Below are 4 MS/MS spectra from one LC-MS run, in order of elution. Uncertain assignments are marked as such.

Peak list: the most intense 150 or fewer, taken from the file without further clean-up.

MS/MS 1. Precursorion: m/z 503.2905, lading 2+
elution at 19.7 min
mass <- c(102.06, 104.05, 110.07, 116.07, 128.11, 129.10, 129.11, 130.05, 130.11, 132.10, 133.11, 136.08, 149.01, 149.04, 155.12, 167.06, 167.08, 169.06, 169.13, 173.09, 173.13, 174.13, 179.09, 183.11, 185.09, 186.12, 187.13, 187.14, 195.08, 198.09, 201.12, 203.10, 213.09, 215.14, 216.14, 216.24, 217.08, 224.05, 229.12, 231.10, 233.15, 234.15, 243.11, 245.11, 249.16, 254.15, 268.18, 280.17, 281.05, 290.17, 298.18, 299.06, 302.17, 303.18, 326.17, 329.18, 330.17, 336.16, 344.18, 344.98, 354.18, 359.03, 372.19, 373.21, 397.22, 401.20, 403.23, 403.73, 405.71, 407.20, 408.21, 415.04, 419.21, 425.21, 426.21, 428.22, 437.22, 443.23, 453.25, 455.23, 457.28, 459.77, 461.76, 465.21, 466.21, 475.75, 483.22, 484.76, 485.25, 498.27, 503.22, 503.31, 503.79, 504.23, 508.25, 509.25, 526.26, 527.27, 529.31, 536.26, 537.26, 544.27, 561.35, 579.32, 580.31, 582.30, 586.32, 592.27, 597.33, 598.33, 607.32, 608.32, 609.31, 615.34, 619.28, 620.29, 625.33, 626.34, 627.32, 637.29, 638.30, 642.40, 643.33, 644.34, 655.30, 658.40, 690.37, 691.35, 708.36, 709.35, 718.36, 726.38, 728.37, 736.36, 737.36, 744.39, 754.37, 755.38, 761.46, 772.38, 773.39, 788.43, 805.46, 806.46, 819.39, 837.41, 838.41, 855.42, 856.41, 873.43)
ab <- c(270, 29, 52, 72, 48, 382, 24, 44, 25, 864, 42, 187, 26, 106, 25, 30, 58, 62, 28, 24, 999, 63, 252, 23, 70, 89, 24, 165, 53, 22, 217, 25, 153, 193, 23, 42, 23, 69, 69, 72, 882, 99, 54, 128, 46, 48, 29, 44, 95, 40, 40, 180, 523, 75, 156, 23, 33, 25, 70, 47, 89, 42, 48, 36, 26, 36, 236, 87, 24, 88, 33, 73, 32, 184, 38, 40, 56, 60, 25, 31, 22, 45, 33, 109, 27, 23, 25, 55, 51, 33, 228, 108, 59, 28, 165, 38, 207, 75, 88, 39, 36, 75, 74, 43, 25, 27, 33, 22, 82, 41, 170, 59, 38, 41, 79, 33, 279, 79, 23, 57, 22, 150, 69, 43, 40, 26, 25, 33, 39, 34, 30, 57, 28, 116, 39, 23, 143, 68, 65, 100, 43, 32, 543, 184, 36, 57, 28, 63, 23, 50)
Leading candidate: TVYLISRGP (65%)
Precursor neutral mass: 1004.566 Da
Annotated peaks: 116.07 [y1]; 129.11 [R immonium]; 136.08 [Y immonium]; 173.09 [y2]; 173.13 [a2]; 174.13 [a2 13C]; 183.11 [b2-H2O]; 201.12 [b2]; 403.23 [y7++]; 403.73 [y7++ 13C]; 529.31 [y5]; 642.40 [y6]; 788.43 [y7-NH3]; 805.46 [y7]; 806.46 [y7 13C]

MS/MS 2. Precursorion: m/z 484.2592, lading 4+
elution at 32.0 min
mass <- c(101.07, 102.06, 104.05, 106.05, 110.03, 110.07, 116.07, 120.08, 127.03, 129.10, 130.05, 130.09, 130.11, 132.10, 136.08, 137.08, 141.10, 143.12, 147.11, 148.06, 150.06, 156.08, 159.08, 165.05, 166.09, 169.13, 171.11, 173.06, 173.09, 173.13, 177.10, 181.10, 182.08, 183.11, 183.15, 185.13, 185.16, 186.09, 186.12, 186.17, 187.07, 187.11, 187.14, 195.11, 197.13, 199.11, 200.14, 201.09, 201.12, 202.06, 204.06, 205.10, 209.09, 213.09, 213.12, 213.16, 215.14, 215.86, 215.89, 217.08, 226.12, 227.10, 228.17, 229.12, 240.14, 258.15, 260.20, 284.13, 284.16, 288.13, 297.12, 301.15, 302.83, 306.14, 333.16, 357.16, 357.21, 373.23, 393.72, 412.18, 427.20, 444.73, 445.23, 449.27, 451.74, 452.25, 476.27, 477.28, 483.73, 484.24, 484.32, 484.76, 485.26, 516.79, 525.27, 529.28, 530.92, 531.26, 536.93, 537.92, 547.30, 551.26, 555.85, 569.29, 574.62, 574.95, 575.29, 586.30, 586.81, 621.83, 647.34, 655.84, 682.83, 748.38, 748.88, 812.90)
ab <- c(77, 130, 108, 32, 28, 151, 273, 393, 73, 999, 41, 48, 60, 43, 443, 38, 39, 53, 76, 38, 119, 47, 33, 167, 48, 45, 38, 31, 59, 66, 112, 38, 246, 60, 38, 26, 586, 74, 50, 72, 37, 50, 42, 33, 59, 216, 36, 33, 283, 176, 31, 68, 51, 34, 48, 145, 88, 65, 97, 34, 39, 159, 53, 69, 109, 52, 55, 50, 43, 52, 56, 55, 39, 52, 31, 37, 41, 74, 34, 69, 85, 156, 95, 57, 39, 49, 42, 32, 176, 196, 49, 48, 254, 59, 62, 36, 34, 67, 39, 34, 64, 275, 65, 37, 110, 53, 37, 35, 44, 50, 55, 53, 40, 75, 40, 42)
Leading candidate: VIPEGQFMDNKKASEKL (95%)
Mods: none
Molecular formula: C85H140N22O27S
Theoretical neutral mass: 1932.9979 Da
Cleavages seen: 9 of 16
Precursor neutral mass: 1933.008 Da
Stretches of unproven order: V1-I2, G5-Q6, F7-M8, D9-K12, S14-E15
Annotated peaks: 101.07 [Q immonium]; 102.06 [E immonium]; 104.05 [M immonium]; 120.08 [F immonium]; 132.10 [y1]; 185.16 [a2]; 186.17 [a2 13C]; 213.16 [b2]; 260.20 [y2]; 476.27 [y4]; 516.79 [y9++]; 547.30 [y5]; 574.62 [y15+++]; 574.95 [y15+++ 13C]; 575.29 [y15+++ 13C2]; 655.84 [y11++]; 748.38 [y13++]; 748.88 [y13++ 13C]; 812.90 [y14++]

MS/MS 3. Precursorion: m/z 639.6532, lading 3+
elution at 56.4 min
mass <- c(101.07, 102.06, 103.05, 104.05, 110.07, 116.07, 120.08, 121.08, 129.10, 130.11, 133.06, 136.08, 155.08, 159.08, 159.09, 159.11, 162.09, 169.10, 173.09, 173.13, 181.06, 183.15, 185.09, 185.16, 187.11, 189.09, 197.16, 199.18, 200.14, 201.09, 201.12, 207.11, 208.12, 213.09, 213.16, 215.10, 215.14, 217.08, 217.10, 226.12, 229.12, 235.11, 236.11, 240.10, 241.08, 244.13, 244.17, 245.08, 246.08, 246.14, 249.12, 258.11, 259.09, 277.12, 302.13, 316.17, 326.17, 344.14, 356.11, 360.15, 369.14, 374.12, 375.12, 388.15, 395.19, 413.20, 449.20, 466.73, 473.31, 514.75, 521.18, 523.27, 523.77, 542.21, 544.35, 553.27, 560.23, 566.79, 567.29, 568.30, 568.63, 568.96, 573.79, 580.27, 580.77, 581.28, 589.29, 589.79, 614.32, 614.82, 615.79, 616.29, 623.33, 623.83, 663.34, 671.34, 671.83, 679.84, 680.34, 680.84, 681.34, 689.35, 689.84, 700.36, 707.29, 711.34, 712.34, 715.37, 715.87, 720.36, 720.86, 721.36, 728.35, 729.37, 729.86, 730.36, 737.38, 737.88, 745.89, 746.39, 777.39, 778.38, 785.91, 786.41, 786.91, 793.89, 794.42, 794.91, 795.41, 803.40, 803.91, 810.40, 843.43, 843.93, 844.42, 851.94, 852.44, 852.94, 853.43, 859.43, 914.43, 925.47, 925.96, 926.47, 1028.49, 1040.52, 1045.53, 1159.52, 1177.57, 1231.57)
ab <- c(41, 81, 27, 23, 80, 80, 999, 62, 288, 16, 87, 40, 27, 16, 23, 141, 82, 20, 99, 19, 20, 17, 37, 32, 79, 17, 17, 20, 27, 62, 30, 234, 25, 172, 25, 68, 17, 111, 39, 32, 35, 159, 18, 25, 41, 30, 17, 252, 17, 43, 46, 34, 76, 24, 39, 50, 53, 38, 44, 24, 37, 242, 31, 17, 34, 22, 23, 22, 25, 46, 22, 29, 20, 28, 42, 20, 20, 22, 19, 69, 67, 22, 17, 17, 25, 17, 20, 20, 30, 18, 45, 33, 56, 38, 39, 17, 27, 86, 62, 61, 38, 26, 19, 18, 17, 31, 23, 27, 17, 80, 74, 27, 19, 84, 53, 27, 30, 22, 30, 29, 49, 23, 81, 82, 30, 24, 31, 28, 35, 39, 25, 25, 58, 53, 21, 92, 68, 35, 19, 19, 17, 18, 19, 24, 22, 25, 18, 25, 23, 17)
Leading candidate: no reliable match
Precursor neutral mass: 1915.938 Da

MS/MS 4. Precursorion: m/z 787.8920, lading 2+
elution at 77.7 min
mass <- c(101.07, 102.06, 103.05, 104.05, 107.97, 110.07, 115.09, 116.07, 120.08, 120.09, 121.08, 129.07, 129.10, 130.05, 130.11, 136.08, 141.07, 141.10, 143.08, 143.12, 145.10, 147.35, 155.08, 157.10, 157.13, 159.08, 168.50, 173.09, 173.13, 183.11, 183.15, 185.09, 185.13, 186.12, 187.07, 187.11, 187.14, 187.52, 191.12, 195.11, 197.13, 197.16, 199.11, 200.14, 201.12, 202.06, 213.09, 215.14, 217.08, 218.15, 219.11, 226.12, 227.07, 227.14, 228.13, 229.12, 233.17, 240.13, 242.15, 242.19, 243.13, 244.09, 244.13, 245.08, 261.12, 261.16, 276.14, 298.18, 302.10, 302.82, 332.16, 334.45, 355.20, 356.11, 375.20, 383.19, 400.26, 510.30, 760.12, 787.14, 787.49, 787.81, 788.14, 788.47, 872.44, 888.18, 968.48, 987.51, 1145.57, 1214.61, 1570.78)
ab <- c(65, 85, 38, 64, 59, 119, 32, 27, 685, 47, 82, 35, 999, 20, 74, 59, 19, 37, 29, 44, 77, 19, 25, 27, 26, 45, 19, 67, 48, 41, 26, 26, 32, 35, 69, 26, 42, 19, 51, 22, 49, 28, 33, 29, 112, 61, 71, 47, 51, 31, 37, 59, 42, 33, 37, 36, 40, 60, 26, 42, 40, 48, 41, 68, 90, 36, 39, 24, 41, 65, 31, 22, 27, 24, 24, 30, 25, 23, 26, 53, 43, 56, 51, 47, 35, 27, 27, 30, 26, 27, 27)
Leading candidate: unassigned
Precursor neutral mass: 1573.769 Da

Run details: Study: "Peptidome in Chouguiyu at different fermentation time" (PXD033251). Organism: Siniperca chuatsi. The study profiles the peptidome of Chouguiyu, a traditional fermented mandarin fish, after 0, 4 and 8 days of fermentation, with three samples per time point. It aims to identify ACE inhibitory peptides, their precursor proteins, and the microbes whose proteases may form them. Fish homogenised in 0.01 M HCl, ethanol precipitation of protein, desalting, lyophilisation, Oasis HLB and MCX cleanup; Easy-nLC 1200 C18 90 min gradient, Q Exactive HF-X positive mode, m/z 350-1500, data-dependent top-20 MS/MS. Conditions of this sample: material: fermented fish (Chouguiyu); treatment: spontaneous fermentation; time: 8 days fermentation; extract: peptide extract (0.01 M HCl, ethanol deproteinised). A protease was not used on the sample before the peptides were measured. Peptide fragmentation: HCD.